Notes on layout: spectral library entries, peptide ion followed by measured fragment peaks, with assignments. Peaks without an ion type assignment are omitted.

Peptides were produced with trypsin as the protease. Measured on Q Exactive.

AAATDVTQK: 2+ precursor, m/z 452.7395
[115.087, 705] "a2";
[129.102, 96] "y1-H2O";
[143.082, 1000] "b2";
[145.097, 77] "internal AT-CO";
[147.112, 89] "y1";
[155.081, 41] "internal AT-H2O";
[173.092, 93] "internal AT";
[214.119, 113] "b3";
[230.114, 104] "internal TQ";
[257.161, 81] "y2-H2O";
[258.145, 180] "y2-NH3";
[275.172, 136] "y2";
[288.119, 137] "internal ATD";
[298.141, 49] "internal TDV-H2O";
[315.168, 51] "b4";
[316.150, 65] "internal TDV";
[359.192, 88] "y3-NH3";
[372.698, 111] "y7-H2O 2+";
[376.219, 340] "y3";
[408.216, 61] "y8-H2O 2+";
[475.288, 199] "y4";
[590.313, 294] "y5";
[691.362, 324] "y6";
[762.401, 376] "y7";
[815.433, 54] "y8-H2O";
[833.438, 75] "y8"
Estimated confidence: 0.99